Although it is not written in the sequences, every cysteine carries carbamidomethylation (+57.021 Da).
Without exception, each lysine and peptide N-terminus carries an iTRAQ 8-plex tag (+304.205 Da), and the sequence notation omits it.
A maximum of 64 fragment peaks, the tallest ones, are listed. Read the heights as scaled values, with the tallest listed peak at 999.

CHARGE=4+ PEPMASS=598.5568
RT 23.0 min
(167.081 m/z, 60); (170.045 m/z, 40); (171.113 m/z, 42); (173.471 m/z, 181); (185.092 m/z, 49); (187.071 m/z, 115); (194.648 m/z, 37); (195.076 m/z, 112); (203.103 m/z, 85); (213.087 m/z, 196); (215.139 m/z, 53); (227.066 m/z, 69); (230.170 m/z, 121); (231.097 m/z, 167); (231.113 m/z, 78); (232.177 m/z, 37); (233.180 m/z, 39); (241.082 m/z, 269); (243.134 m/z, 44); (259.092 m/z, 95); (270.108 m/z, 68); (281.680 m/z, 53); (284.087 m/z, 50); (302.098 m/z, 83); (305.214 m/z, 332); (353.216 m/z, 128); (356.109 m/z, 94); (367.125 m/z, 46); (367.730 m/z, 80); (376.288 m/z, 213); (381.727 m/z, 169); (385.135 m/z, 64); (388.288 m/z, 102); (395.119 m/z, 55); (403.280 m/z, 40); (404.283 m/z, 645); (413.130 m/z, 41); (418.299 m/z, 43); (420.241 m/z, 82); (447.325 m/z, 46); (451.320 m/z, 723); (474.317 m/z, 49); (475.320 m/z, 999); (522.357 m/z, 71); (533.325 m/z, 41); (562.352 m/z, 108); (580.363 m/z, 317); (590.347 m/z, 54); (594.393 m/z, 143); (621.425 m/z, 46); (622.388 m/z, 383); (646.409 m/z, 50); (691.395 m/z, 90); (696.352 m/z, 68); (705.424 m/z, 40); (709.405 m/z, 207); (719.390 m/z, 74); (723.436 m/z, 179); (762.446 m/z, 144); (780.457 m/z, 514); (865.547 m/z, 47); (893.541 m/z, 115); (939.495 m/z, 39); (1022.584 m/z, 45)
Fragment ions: 451.32 = y1, 580.36 = y2, 709.41 = y3, 939.50 = y5, 404.28 = b1, 475.32 = b2, 622.39 = b3, 723.44 = b4, 780.46 = b5, 893.54 = b6, 1022.58 = b7, 562.35 = y2-H2O, 281.68 = y2-H2O++, 691.40 = y3-H2O, 705.42 = b4-H2O, 762.45 = b5-H2O, 376.29 = a1, 447.33 = a2, 594.39 = a3, 865.55 = a6, 171.11 = internal GL, 187.07 = internal GE, 203.10 = internal ET-CO, 213.09 = internal ET-H2O, 215.14 = internal LE-CO, 231.10 = internal ET, 241.08 = internal EE-H2O, 243.13 = internal LE, 259.09 = internal EE, 284.09 = internal EDG-H2O, 302.10 = internal EDG, 305.21 = intact tag
Putative peptide: VAFTGLEEDGETEEEK
Conf.: firm
Mass error: +1.3 ppm
Matched intensity: 74%
Protein's organism: Saccharomyces cerevisiae

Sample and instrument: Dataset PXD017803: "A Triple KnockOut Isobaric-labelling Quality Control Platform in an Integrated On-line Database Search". Species: Saccharomyces cerevisiae. Protein digestion was performed with trypsin. Ions fragmented via HCD.